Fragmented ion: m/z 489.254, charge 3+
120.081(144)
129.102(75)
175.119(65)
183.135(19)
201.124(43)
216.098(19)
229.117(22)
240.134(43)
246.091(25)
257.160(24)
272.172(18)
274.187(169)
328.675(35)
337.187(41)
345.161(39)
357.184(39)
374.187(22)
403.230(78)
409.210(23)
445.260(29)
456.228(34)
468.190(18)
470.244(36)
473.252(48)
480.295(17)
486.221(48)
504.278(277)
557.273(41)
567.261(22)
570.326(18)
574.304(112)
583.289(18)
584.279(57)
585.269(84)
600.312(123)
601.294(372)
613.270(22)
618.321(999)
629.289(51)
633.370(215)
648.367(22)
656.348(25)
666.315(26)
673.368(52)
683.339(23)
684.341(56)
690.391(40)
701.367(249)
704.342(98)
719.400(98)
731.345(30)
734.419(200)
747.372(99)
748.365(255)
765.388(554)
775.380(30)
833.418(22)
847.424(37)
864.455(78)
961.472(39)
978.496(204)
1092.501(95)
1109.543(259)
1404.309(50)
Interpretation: VEKMNVFNTEVR (99%)
Mods: none | Intensity explained: 72% | Protein match: Sarcoplasmic/endoplasmic reticulum calcium ATPase 1 (Atp2a1, Q8R429) | Location: 449-460 | Organism: Mus musculus | Measured neutral mass: 1464.740 Da | Specificity: one end was not made by the enzyme | Order taken from the database: none
Peaks accounted for: imm F (120.08), y1 (175.12), a2 (201.12), internal NT (216.10), b2 (229.12), internal MN (246.09), y2-NH3 (257.16), y2 (274.19), internal MNV (345.16), internal KMN (374.19), y3 (403.23), y11^3+ (456.23), b4-H2O (470.24), internal KMNV (473.25), y4 (504.28), b5-NH3 (585.27), y5-H2O (600.31), y5-NH3 (601.29), y5 (618.32), a6 (673.37), b6-NH3 (684.34), b6 (701.37), y6-H2O (747.37), y6-NH3 (748.37), y6 (765.39), y7-NH3 (847.42), y7 (864.46), y8-NH3 (961.47), y8 (978.50), y9 (1109.54)

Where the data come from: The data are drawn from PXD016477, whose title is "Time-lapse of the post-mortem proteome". In terms of species, the sample is from Mus musculus. Sample details: strain: CBB6F1; material: mandible (dentary); genotype: wild type; treatment: post-mortem at 21 °C; time: 24 h post-mortem. enzyme=trypsin. The measurements were made on Q Exactive.